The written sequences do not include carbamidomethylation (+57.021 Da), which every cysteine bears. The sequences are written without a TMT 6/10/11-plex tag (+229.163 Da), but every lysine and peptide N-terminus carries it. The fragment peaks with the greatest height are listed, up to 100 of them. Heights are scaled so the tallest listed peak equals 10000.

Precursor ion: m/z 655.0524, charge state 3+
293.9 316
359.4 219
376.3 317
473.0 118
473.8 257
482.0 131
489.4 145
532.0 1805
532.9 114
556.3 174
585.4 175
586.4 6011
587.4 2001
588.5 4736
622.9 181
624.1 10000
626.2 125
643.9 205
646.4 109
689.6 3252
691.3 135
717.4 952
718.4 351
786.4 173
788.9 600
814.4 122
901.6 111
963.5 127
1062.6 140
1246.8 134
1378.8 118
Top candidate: ADTTLTMVLAMPLK, probability 99%
Chemical formula: C82[13C]8H157N17[15N]2O24S2; Calculated mass: 1962.1299 Da; Error: +2.8 ppm; Bond coverage: 6 of 13; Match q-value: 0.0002; Species: Paratrimastix pyriformis; Measured neutral mass: 1962.135 Da; Residues the ladder does not order: A1-M7, P12-L13
Annotation: y1 (376.3), y3 (586.4), y3++ (293.9), y4 (717.4), b7 (963.5), b8 (1062.6), b8++ (532.0), b9++ (588.5), b10 (1246.8), b10++ (624.1), b11++ (689.6), y3 M+1 (587.4), y4 M+1 (718.4)

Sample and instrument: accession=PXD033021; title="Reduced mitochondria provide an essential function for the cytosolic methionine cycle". The biological source of the sample is Paratrimastix pyriformis. The sample: material: cells; tmt channels: differential centrifugation subcellular fractions (LOPIT). The peptides come from proteins digested with trypsin. For these measurements the instrument was Orbitrap Fusion and fragmentation was done by CID. Low-resolution MS/MS; allow 0.5 m/z on fragment masses.